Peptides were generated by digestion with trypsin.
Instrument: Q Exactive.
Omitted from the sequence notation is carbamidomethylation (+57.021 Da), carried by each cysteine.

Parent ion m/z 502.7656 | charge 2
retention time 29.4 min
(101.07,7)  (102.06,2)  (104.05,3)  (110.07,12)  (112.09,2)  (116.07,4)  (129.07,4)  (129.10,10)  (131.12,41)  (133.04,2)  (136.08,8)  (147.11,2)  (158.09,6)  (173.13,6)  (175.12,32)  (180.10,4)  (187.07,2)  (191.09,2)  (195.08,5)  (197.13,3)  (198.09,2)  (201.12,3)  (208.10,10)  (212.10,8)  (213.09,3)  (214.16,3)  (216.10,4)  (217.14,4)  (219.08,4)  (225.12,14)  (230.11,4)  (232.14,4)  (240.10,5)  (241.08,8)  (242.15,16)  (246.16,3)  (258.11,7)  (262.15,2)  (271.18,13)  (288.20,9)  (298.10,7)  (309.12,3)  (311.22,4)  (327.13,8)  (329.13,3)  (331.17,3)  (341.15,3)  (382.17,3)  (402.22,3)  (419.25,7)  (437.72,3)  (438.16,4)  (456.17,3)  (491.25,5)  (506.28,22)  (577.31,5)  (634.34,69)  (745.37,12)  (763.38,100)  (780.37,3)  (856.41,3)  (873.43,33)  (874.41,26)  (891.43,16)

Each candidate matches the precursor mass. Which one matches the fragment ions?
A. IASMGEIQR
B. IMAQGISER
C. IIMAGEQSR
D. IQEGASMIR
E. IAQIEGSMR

D fits best. Totals of matched b and y ions: 2 for A, 2 for B, 3 for C, 9 for D and 2 for E.

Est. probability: 99%
Peaks accounted for:
m/z 101.07: imm. Q
m/z 102.06: imm. E
m/z 104.05: imm. M
m/z 112.09: imm. R-NH3
m/z 129.07: int. GA
m/z 158.09: y1-NH3
m/z 175.12: y1
m/z 187.07: int. EG
m/z 191.09: int. SM-CO
m/z 198.09: int. GAS-H2O
m/z 214.16: a2
m/z 216.10: int. GAS
m/z 219.08: int. SM
m/z 225.12: b2-NH3
m/z 230.11: int. QE-CO
m/z 240.10: int. QE-H2O
m/z 242.15: b2
m/z 258.11: int. QE
m/z 271.18: y2-NH3
m/z 288.20: y2
m/z 402.22: y3-NH3
m/z 419.25: y3
m/z 506.28: y4
m/z 577.31: y5
m/z 634.34: y6
m/z 745.37: y7-H2O
m/z 763.38: y7
m/z 873.43: y8-H2O
m/z 874.41: y8-NH3
m/z 891.43: y8